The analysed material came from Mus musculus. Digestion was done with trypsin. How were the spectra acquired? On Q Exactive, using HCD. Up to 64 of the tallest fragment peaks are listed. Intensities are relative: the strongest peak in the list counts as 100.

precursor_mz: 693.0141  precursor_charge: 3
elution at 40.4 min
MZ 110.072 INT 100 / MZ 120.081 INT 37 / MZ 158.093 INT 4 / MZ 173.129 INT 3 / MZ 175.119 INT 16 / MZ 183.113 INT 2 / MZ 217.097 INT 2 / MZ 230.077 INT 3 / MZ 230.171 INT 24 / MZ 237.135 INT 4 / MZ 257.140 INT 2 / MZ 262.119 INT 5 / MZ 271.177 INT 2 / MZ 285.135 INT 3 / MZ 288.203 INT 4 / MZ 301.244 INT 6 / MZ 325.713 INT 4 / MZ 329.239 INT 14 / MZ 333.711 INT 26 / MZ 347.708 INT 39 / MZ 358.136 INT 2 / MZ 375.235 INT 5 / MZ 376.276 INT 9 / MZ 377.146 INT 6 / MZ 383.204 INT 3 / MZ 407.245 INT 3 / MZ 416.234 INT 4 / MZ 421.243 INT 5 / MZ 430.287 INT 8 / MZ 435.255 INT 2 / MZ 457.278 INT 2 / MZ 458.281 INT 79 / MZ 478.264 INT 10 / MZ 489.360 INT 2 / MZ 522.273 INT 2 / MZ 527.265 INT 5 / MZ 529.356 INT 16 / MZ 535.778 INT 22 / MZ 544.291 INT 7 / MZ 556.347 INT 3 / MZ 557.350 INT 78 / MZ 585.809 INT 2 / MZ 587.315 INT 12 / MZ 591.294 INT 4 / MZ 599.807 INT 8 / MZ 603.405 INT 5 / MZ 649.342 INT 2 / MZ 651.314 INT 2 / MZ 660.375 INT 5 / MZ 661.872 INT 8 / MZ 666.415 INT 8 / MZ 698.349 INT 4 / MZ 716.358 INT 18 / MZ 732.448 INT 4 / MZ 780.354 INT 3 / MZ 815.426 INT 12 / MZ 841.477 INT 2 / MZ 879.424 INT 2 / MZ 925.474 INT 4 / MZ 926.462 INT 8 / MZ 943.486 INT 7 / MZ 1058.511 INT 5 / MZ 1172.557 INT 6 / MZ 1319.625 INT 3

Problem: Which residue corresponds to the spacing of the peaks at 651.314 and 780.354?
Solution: A residue mass of 129.043, that of glutamate (E), matches the observed gap of 129.040.

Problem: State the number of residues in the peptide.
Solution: A total of 15 residues.

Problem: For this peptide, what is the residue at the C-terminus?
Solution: R, arginine.

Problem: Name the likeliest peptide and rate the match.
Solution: {"[TMT6plex]-VEVHFNDQVEEM[Oxidation]SIR": 0.99}

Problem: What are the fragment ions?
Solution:
110.072 imm. H
120.081 imm. F
158.093 y_1-NH3
175.119 y_1
230.077 int. ND
230.171 tag ion
237.135 int. VH
257.140 int. HF-CO
262.119 int. FN
271.177 y_2-NH3
285.135 int. HF
288.203 y_2
301.244 a_1
329.239 b_1
347.708 b_4++
358.136 int. NDQ
375.235 y_3
377.146 int. FND
421.243 b_5++
430.287 a_2
458.281 b_2
478.264 b_6++
522.273 y_4
527.265 b_7-NH3++
529.356 a_3
535.778 b_7++
557.350 b_3
587.315 y_5-CH4SO
591.294 b_8-NH3++
599.807 b_8++
649.342 b_9++
651.314 y_5
716.358 y_6-CH4SO
780.354 y_6
815.426 y_7-CH4SO
841.477 b_5
879.424 y_7
943.486 y_8-CH4SO
1058.511 y_9-CH4SO
1172.557 y_10-CH4SO
1319.625 y_11-CH4SO